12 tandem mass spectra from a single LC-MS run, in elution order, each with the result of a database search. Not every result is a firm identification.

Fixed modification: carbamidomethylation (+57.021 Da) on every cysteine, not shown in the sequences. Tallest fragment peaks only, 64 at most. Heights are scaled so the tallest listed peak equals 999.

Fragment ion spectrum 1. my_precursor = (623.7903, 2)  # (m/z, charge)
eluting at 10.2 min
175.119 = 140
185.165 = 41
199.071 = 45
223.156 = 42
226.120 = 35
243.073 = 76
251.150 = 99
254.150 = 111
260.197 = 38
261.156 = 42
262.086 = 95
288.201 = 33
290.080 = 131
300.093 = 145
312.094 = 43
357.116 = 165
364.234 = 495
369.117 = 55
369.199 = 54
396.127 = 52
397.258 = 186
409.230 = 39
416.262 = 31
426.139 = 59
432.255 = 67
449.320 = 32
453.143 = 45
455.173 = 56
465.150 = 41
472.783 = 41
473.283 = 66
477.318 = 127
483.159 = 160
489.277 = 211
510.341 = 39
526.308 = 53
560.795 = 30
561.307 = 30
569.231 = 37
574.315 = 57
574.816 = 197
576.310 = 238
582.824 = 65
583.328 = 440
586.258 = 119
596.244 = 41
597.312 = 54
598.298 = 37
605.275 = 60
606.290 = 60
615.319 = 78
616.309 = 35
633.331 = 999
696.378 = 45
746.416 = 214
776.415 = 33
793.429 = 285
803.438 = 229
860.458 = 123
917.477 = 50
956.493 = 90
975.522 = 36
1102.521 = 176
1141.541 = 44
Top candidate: CEYPVVEHGR selected as M+1 (highly likely, 90%)
Calculated monoisotopic mass: 1244.5608 Da
Fragment matches: 175.12 is y1, 369.20 is y3, 597.31 is y5, 696.38 is y6, 793.43 is y7, 956.49 is y8, 290.08 is b2, 453.14 is b3, 262.09 is a2

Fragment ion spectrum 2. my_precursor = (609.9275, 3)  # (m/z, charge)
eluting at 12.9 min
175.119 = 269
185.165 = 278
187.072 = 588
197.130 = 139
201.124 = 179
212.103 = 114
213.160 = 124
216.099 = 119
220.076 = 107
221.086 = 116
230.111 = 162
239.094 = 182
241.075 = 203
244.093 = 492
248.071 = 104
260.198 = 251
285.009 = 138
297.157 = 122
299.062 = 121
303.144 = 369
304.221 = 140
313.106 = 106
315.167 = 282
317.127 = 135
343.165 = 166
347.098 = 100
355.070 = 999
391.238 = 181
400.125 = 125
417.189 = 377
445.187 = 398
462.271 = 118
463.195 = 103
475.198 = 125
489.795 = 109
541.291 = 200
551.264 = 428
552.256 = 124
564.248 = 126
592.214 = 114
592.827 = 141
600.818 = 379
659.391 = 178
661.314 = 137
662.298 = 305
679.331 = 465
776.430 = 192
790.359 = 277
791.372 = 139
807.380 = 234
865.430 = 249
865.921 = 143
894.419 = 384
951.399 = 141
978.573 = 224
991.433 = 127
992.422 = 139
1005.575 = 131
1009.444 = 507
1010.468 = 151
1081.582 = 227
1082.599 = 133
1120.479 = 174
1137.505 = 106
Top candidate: GEGVCSTQN[Deamidated]SQQCMLK (almost certain, 99%)
Calculated monoisotopic mass: 1826.7597 Da
Mass error: +0.5 ppm
Fragment matches: 260.20 is y2, 391.24 is y3, 551.26 is y4, 679.33 is y5, 807.38 is y6, 894.42 is y7, 1009.44 is y8, 1137.51 is y9, 187.07 is b2, 244.09 is b3, 343.17 is b4, 662.30 is y5-NH3, 790.36 is y6-NH3, 991.43 is y8-H2O, 992.42 is y8-NH3, 1120.48 is y9-NH3, 216.10 is a3, 315.17 is a4, 317.13 is GVC internal

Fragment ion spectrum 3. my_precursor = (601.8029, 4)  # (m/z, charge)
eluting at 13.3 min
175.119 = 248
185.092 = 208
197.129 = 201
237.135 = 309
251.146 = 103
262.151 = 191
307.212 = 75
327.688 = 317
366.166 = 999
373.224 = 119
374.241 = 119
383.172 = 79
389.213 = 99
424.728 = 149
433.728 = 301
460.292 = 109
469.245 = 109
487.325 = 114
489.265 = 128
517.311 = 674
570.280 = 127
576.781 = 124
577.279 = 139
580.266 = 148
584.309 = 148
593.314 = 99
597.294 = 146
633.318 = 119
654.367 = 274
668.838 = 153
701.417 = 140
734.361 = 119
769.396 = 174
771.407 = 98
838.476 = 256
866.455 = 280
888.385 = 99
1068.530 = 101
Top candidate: KPVTEAQTCHLAMAPN[Deamidated]HGVVSR (almost certain, 99%)
Calculated monoisotopic mass: 2403.1787 Da
Mass error: +1.6 ppm
Fragment matches: 175.12 is y1, 262.15 is y2, 460.29 is y4, 517.31 is y5, 654.37 is y6, 327.69 is y6++, 769.40 is y7, 866.46 is y8, 433.73 is y8++, 469.25 is y9++, 1068.53 is y10, 570.28 is y11++, 576.78 is b10++, 633.32 is b11++, 668.84 is b12++, 734.36 is b13++, 424.73 is y8-H2O++, 307.21 is b3-H2O, 597.29 is precursor-H2O++++, 197.13 is PV internal, 577.28 is b10++ isotope

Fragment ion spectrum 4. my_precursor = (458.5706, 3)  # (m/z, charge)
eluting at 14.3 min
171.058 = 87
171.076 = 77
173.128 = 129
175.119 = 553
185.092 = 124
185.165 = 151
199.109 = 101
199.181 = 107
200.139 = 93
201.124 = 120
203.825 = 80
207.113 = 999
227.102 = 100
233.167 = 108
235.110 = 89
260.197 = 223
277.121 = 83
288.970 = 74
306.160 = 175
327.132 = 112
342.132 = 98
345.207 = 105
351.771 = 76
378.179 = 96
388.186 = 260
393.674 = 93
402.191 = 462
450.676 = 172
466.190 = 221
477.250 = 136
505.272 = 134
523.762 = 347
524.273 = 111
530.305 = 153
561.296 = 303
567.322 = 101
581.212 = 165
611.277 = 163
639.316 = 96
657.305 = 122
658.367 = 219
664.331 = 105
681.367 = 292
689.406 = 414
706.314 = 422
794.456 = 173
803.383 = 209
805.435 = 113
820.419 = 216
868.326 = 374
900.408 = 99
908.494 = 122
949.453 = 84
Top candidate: SFETNLNTYKR selected as M+1 (almost certain, 99%)
Calculated monoisotopic mass: 1371.6783 Da
Fragment matches: 175.12 is y1, 567.32 is y4, 681.37 is y5, 794.46 is y6, 908.49 is y7, 505.27 is y8++, 235.11 is b2, 664.33 is y5-NH3, 207.11 is a2

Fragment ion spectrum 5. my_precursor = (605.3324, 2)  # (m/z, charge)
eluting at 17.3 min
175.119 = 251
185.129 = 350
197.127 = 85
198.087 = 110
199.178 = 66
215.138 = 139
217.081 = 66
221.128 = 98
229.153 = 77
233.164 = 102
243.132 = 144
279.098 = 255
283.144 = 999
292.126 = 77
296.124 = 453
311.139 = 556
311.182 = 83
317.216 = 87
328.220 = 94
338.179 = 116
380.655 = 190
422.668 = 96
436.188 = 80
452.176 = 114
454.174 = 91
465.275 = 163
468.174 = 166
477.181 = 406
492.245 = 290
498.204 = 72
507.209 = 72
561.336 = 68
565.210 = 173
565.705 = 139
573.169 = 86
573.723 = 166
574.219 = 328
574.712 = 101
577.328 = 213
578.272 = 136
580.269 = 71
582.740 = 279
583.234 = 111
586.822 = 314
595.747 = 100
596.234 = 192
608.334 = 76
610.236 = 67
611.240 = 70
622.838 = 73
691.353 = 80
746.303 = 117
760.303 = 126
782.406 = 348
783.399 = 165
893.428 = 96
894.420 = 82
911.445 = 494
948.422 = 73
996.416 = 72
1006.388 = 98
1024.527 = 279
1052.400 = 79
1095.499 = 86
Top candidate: AIIESSYQVAK selected as M+1 (almost certain, 99%)
Calculated monoisotopic mass: 1207.6449 Da
Fragment matches: 317.22 is y3, 608.33 is y5, 782.41 is y7, 911.45 is y8, 1024.53 is y9, 185.13 is b2, 893.43 is y8-H2O, 894.42 is y8-NH3

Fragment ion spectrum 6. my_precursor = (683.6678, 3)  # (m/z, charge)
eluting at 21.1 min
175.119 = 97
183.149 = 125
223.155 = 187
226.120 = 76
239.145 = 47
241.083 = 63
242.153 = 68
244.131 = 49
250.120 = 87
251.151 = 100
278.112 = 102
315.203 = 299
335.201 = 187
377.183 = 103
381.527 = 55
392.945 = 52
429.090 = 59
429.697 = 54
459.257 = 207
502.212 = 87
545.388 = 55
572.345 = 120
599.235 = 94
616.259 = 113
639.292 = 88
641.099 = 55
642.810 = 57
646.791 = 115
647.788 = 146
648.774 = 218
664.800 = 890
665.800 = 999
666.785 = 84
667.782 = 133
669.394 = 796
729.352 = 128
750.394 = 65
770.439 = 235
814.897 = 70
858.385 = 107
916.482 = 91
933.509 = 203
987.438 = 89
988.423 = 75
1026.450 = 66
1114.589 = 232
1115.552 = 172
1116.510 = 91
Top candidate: DKEENLEEQYTPIGSPAK selected as M+1 (almost certain, 99%)
Calculated monoisotopic mass: 2046.9746 Da
Fragment matches: 315.20 is y3, 459.26 is y5, 572.35 is y6, 669.39 is y7, 335.20 is y7++, 770.44 is y8, 933.51 is y9, 244.13 is b2, 502.21 is b4, 616.26 is b5, 729.35 is b6, 858.39 is b7, 429.70 is b7++, 987.44 is b8, 916.48 is y9-NH3, 226.12 is b2-H2O, 599.24 is b5-NH3

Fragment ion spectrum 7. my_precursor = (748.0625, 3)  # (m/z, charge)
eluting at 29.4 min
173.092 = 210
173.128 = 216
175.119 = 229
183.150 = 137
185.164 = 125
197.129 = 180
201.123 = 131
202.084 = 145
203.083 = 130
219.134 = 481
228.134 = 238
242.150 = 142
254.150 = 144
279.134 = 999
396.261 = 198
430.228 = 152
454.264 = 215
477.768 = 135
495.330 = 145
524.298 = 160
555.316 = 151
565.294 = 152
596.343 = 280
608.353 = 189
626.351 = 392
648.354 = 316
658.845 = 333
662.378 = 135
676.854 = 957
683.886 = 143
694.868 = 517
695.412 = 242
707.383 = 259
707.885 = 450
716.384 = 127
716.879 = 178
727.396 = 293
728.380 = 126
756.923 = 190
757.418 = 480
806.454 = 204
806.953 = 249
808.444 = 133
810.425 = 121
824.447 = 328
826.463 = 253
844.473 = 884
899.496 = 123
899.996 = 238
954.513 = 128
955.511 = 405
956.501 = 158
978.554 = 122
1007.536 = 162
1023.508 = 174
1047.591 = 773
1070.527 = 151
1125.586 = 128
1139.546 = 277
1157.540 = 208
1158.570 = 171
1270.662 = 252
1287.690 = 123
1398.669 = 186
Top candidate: AEKGPIVEMN[Deamidated]SIQPVKETATV (highly likely, 90%)
Calculated monoisotopic mass: 2241.1562 Da
Mass error: +4.2 ppm
Fragment matches: 219.13 is y2, 648.35 is y6, 844.47 is y8, 1287.69 is y12, 596.34 is b6, 695.41 is b7, 824.45 is b8, 1070.53 is b10, 1157.54 is b11, 1398.67 is b13, 201.12 is y2-H2O, 826.46 is y8-H2O, 954.51 is y9-H2O, 955.51 is y9-NH3, 477.77 is y9-H2O++, 1270.66 is y12-NH3, 806.45 is b8-H2O, 1139.55 is b11-H2O, 173.09 is a2, 396.26 is KGPI internal, 430.23 is KETA internal, 454.26 is PVKE internal, 555.32 is PVKET internal, 626.35 is PVKETA internal

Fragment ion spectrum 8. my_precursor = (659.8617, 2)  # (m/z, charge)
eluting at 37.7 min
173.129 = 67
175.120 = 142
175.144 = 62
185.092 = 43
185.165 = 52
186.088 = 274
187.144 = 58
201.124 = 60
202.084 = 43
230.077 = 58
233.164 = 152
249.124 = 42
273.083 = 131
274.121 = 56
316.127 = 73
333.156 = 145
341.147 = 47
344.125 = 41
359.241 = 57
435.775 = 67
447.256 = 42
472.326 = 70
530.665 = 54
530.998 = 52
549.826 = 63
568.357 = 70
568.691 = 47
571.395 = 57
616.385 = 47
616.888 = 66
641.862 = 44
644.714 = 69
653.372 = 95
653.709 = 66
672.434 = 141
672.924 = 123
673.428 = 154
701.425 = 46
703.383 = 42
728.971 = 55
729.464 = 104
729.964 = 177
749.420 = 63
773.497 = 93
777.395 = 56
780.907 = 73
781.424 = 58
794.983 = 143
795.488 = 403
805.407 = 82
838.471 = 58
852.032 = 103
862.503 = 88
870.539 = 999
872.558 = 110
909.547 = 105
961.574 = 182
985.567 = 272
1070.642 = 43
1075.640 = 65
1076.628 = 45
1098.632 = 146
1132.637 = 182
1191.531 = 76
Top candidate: NAFDPTTVILAR selected as M+1 (almost certain, 99%)
Calculated monoisotopic mass: 1316.7089 Da
Fragment matches: 175.12 is y1, 359.24 is y3, 472.33 is y4, 571.40 is y5, 672.43 is y6, 773.50 is y7, 870.54 is y8, 435.78 is y8++, 985.57 is y9, 1132.64 is y10, 186.09 is b2, 333.16 is b3, 316.13 is b3-NH3

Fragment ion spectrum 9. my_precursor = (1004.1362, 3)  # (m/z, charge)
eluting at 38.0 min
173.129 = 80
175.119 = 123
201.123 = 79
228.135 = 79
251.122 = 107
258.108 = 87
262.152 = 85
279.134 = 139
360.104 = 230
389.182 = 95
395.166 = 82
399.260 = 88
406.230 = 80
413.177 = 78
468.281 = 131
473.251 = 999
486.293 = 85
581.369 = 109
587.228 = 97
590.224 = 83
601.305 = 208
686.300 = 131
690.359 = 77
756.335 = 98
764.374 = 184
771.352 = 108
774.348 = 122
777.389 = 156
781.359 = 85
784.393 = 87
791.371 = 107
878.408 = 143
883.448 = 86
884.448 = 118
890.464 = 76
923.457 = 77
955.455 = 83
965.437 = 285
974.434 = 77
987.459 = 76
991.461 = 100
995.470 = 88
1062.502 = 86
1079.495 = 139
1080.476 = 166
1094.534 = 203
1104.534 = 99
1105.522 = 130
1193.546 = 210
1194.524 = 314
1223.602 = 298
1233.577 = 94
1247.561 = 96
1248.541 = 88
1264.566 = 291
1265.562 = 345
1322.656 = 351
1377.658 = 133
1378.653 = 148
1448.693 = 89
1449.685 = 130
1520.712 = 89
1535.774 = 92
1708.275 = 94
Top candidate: YSNNGAALAELEEQAALANNSNYQPGGSR selected as M+1 (more likely than not, 70%); else YSNNGAALAELEEQAALANN[Deamidated]SNYQPGGSR (less likely, 15%); else YSNNGAALAELEEQAALAN[Deamidated]NSNYQPGGSR (less likely, 10%)
The extra dalton could be deamidation or an isotope peak.
Fragment matches, assuming the first: 175.12 is y1, 262.15 is y2, 473.25 is y5, 601.31 is y6, 764.37 is y7, 878.41 is y8, 965.44 is y9, 1079.50 is y10, 1193.55 is y11, 1264.57 is y12, 1377.66 is y13, 1448.69 is y14, 791.37 is b8, 991.46 is b10, 1104.53 is b11, 1233.58 is b12, 1247.56 is y12-NH3, 590.22 is b6-NH3, 774.35 is b8-NH3, 974.43 is b10-NH3, 389.18 is YQP internal, 1265.56 is y12 isotope, 1378.65 is y13 isotope, 1449.69 is y14 isotope

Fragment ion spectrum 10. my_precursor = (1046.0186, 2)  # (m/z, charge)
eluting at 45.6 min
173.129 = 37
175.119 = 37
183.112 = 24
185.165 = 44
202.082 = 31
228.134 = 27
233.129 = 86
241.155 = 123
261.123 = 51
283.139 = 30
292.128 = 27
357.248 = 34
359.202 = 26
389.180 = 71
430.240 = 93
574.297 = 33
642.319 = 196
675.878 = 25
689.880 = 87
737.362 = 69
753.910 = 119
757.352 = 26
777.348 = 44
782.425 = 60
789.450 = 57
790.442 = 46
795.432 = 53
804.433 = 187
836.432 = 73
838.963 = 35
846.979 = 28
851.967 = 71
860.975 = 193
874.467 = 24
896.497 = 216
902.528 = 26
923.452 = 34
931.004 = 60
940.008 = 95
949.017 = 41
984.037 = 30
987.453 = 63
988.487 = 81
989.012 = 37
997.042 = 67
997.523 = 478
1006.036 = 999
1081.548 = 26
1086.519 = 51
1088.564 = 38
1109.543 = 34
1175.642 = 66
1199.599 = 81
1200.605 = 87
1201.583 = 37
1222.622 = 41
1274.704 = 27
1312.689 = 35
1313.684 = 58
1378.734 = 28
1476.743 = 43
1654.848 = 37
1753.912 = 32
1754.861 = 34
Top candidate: ALEDANYILVMVDPDAPSR selected as M+2 (highly likely, 90%)
Calculated monoisotopic mass: 2088.0198 Da
Fragment matches: 175.12 is y1, 359.20 is y3, 430.24 is y4, 642.32 is y6, 757.35 is y7, 987.45 is y9, 1086.52 is y10, 1199.60 is y11, 1312.69 is y12, 777.35 is b7, 1200.61 is y11 isotope, 1313.68 is y12 isotope

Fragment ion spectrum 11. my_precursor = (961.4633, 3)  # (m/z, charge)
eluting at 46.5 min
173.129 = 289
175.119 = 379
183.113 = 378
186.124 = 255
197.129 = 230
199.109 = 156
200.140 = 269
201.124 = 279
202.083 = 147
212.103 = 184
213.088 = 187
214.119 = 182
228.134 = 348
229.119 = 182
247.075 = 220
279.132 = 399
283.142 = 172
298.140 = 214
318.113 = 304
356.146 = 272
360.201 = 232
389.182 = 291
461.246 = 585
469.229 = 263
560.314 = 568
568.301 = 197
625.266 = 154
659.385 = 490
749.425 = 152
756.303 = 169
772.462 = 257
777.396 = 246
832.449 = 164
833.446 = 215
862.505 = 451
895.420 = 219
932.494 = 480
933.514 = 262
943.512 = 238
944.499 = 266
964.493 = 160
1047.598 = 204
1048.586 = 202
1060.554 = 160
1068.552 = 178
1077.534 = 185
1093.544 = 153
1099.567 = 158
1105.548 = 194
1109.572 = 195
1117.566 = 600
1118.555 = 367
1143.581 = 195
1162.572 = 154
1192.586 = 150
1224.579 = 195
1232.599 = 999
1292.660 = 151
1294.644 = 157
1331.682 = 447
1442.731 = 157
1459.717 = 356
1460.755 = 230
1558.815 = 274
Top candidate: MDAYGFAPEELVVQVDGQCLVVTGQR selected as M+1 (almost certain, 98%)
Calculated monoisotopic mass: 2880.3786 Da
Fragment matches: 175.12 is y1, 360.20 is y3, 461.25 is y4, 560.31 is y5, 659.39 is y6, 772.46 is y7, 932.49 is y8, 1060.55 is y9, 1117.57 is y10, 1232.60 is y11, 1331.68 is y12, 1459.72 is y13, 1558.82 is y14, 247.08 is b2, 318.11 is b3, 756.30 is b7, 1099.57 is y10-H2O, 1442.73 is y13-NH3, 1192.59 is y22-NH3++, 173.13 is VT-CO internal, 183.11 is VT-H2O internal, 200.14 is VQ-CO internal, 201.12 is VT internal, 228.13 is VQ internal, 298.14 is APE internal, 356.15 is PEE internal, 469.23 is PEEL internal, 568.30 is PEELV internal

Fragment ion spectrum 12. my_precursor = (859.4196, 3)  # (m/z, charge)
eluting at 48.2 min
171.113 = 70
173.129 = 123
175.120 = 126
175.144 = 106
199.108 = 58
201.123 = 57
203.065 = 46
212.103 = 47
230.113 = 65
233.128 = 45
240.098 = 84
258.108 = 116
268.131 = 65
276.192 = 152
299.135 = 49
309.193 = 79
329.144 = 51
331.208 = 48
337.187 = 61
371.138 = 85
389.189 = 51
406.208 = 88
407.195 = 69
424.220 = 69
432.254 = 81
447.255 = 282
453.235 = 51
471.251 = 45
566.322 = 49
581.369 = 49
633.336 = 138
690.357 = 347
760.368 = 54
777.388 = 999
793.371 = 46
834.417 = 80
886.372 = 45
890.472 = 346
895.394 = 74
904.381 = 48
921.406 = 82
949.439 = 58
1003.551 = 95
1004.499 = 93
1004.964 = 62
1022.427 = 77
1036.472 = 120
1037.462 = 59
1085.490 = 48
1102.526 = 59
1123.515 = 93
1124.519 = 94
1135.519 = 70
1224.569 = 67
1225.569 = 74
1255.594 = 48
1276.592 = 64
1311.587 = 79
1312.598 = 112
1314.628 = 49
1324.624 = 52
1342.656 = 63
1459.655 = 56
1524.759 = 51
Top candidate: QEYVLNESGRIYYGTEAQIGER selected as M+1 (less likely, 35%); else SFHHEEYLEELPEMSGKTTRR (less likely, 5%); else other (about even, 60%)
More than one peptide fits the precursor and some of the fragments.
Fragment matches, assuming the first: 175.12 is y1, 337.19 is y6++, 258.11 is b2, 633.34 is b5, 240.10 is b2-H2O, 230.11 is a2

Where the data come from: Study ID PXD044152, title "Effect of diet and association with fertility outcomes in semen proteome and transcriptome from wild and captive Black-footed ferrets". The sample was taken from Mustela nigripes. Sample conditions: material: semen (pooled by diet group); method: C18 nanoLC 60 min, Orbitrap Exploris 480, data-dependent acquisition. The proteins underwent trypsin digestion.